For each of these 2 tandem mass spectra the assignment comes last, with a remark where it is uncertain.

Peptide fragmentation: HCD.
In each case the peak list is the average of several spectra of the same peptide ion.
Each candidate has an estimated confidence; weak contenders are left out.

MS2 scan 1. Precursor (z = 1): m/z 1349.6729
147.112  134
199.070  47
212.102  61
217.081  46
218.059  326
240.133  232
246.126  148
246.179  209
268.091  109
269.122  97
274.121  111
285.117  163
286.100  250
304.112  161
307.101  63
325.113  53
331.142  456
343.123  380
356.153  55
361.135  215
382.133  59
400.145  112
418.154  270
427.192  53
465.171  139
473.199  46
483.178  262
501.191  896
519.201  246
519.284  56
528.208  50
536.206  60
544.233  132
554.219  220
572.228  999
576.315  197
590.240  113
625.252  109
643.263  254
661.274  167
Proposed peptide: ST[Formyl]SGGTAALGC[Carbamidomethyl]LVK - 40%; else S[Formyl]TSGGTAALGC[Carbamidomethyl]LVK - 30%; else [Formyl]-STSGGTAALGC[Carbamidomethyl]LVK - 20%
Interpreted peaks (first sequence):
y1: 147.112
b2: 217.081
y2: 246.179
b3: 304.112
LGC[Carbamidomethyl] internal: 331.142
b4: 361.135
b5: 418.154
b6: 519.201
b7-H2O: 572.228
y5: 576.315
b7: 590.240
b8-H2O: 643.263
b8: 661.274

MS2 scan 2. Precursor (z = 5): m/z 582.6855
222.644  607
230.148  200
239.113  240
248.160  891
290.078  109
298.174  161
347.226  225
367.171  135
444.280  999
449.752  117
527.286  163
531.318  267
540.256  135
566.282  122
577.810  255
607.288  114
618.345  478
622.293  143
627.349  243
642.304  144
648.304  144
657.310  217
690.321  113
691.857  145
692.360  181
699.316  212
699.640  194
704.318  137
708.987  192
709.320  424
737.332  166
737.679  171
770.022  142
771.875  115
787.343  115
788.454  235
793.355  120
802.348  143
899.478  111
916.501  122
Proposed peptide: ADYEK[Hex]HKVYAC[Carbamidomethyl]EVTHQGLSSPVTK - 50%; else ADYEKHK[Hex]VYAC[Carbamidomethyl]EVTHQGLSSPVTK - 50%
Interpreted peaks (first sequence):
y4^2+: 222.644
y2-H2O: 230.148
TH internal: 239.113
y2: 248.160
C[Carbamidomethyl]E internal: 290.078
PVT internal: 298.174
y3: 347.226
THQ internal: 367.171
y4: 444.280
y9-H2O^2+: 449.752
y10^2+: 527.286
y5: 531.318
y11^2+: 577.810
y6: 618.345
y12^2+: 627.349
y13^2+: 691.857
y13^2+ M+1: 692.360
y14^2+: 771.875
y8: 788.454
y9-NH3: 899.478
y9: 916.501